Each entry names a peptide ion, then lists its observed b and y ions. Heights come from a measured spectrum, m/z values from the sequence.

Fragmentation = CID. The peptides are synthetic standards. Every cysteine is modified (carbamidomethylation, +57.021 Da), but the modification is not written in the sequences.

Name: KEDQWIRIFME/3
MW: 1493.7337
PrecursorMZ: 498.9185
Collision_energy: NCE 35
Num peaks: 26
148.060 7 y1
187.090 1 b3++
251.119 1 b4++
258.145 1 b2
279.101 9 y2
344.158 3 b5++
348.181 1 y5++
373.172 2 b3
400.701 3 b6++
404.723 1 y6++
426.169 5 y3
478.751 9 b7++
501.230 1 b4
535.293 10 b8++
539.253 2 y4
561.792 1 y8++
608.827 34 b9++
619.305 1 y9++
674.348 100 b10++
683.827 2 y10++
687.310 2 b5
695.354 4 y5
800.394 1 b6
808.439 2 y6
994.518 1 y7
1216.647 1 b9

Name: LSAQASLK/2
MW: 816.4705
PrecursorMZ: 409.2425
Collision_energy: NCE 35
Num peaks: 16
147.113 3 y1
201.123 30 b2
260.197 2 y2
272.160 1 b3
273.666 1 y5++
309.184 6 y6++
347.229 6 y3
352.701 2 y7++
400.219 72 b4
418.266 10 y4
471.256 2 b5
546.325 15 y5
558.288 1 b6
617.362 100 y6
671.372 2 b7
704.394 44 y7

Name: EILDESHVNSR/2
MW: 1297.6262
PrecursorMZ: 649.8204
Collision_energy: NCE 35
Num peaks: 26
243.134 8 b2
262.151 7 y2
306.664 3 y5++
350.180 4 y6++
356.218 1 b3
376.194 32 y3
414.702 12 y7++
462.227 1 b8++
471.245 4 b4
472.215 24 y8++
475.262 33 y4
528.757 100 y9++
562.765 1 b10++
585.299 15 y10++
600.288 4 b5
612.321 31 y5
687.320 2 b6
699.353 46 y6
824.378 8 b7
828.396 28 y7
923.447 12 b8
943.423 38 y8
1037.490 4 b9
1056.507 25 y9
1124.522 2 b10
1169.591 1 y10

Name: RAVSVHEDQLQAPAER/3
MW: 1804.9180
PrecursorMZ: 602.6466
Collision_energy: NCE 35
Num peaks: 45
175.119 1 y1
228.146 1 b2
236.629 1 y4++
257.161 1 b5++
272.148 1 y5++
304.162 1 y2
325.690 17 b6++
327.214 6 b3
336.177 1 y6++
375.199 1 y3
390.212 22 b7++
392.719 1 y7++
414.246 2 b4
447.725 39 b8++
456.749 6 y8++
472.251 45 y4
511.754 100 b9++
513.314 25 b5
514.262 7 y9++
543.289 49 y5
568.296 62 b10++
632.326 58 b11++
647.313 9 y11++
650.373 15 b6
667.844 50 b12++
671.347 56 y6
696.847 1 y12++
716.371 3 b13++
740.363 2 y13++
751.889 3 b14++
779.416 4 b7
784.431 26 y7
789.897 1 y14++
816.410 9 b15++
825.416 3 y15++
894.443 8 b8
912.490 15 y8
1022.501 3 b9
1027.517 12 y9
1135.585 4 b10
1156.559 6 y10
1263.644 1 b11
1293.618 1 y11
1334.681 1 b12
1392.687 1 y12

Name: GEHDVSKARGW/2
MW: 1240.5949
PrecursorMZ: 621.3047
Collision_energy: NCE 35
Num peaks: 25
187.071 1 b2
205.097 1 y1
262.119 1 y2
324.130 6 b3
352.696 1 y6++
402.230 1 y7++
418.220 6 y3
439.157 21 b4
459.743 5 y8++
489.257 16 y4
490.749 16 b9++
519.260 12 b10++
528.273 100 y9++
538.226 24 b5
592.794 1 y10++
617.352 1 y5
625.258 1 b6
704.384 37 y6
753.353 3 b7
803.452 25 y7
824.390 3 b8
918.479 22 y8
980.491 1 b9
1037.512 1 b10
1055.538 2 y9